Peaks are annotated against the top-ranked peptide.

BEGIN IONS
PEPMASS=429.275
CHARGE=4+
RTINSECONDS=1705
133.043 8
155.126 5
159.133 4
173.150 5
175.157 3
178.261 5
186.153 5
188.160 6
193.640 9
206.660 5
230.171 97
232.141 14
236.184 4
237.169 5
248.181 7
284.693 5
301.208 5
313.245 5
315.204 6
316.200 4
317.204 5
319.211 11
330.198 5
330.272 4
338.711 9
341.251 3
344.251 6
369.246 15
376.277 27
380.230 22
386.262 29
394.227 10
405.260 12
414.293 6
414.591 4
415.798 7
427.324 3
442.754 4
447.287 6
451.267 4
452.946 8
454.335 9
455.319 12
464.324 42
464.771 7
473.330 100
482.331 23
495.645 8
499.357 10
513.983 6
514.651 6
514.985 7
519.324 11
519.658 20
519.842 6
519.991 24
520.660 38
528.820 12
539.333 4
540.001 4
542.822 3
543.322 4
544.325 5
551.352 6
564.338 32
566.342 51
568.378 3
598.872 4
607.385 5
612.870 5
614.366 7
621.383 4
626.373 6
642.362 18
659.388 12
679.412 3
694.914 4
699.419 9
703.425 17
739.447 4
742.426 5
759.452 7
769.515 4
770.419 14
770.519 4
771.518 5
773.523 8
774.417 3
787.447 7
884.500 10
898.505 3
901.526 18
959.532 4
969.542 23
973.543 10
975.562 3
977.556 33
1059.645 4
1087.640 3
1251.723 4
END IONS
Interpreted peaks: 376.277 is y1 +K(tmt), 473.330 is y2 +P, 237.169 is y2++, 415.798 is y3++ +K(tmt), 464.324 is y4++ +P, 193.640 is b1++ +(tmt)-R, 499.357 is b2 +L, 659.388 is b3 +C(cam), 330.198 is b3++, 787.447 is b4 +Q, 394.227 is b4++, 884.500 is b5 +P, 442.754 is b5++, 621.383 is b6++ +K(tmt), 414.591 is b6+++, 455.319 is y2-H2O, 519.842 is y5-NH3++, 482.331 is b2-NH3, 642.362 is b3-NH3, 770.419 is b4-NH3, 612.870 is b6-NH3++, 759.452 is a4, 133.043 is C(cam) immonium, 230.171 is tag ion
Possible identities:
* (tmt)-RLC(cam)QPK(tmt)PK(tmt) (confidence 0.99)
Calculated mass: 1713.0692 Da
Share of listed intensity explained: 39%
Measured neutral mass: 1713.071 Da
Residues the ladder does not order: none

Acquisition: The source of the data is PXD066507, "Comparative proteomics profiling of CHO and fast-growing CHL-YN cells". In terms of species, the sample is from Cricetulus griseus. The enzyme used for digestion was trypsin. MS instrument: Orbitrap Fusion Lumos | fragmentation: HCD.